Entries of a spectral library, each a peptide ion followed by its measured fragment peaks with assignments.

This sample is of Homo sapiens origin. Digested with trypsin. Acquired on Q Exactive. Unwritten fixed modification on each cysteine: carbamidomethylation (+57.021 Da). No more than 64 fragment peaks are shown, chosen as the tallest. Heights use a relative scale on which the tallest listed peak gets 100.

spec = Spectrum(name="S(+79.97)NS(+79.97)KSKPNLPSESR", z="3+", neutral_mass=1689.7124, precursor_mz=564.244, peakList=[(129.065, 1), (129.102, 11), (136.066, 72), (152.057, 43), (167.082, 2), (175.119, 3, "y1"), (184.072, 2, "b2-H3PO4"), (204.012, 1), (208.072, 2), (212.103, 8, "internal PN"), (212.763, 1), (216.136, 2, "internal KS"), (262.150, 15, "y2"), (288.143, 26, "y5++"), (312.049, 6), (325.185, 2, "internal PNL"), (330.058, 3), (355.758, 2), (381.186, 4), (387.181, 2), (418.358, 2), (429.731, 2), (438.240, 7), (443.728, 6), (446.755, 10), (450.229, 3, "y8++"), (452.238, 9), (460.750, 4), (474.211, 2), (478.228, 14, "y4"), (484.257, 2), (487.239, 2), (487.579, 3), (493.251, 12), (495.743, 7), (498.927, 17), (502.203, 2), (530.922, 10), (531.586, 14, "p-H3PO4+++"), (557.269, 2, "y5-H2O"), (557.795, 4, "y10++"), (575.279, 100, "y5"), (596.317, 2), (621.843, 2, "y11++"), (688.363, 8, "y6"), (714.808, 2), (778.861, 2), (802.409, 4, "y7"), (899.461, 11, "y8"), (903.451, 2), (926.401, 3), (1424.492, 2), (1648.872, 2)])
Est. probability: 98%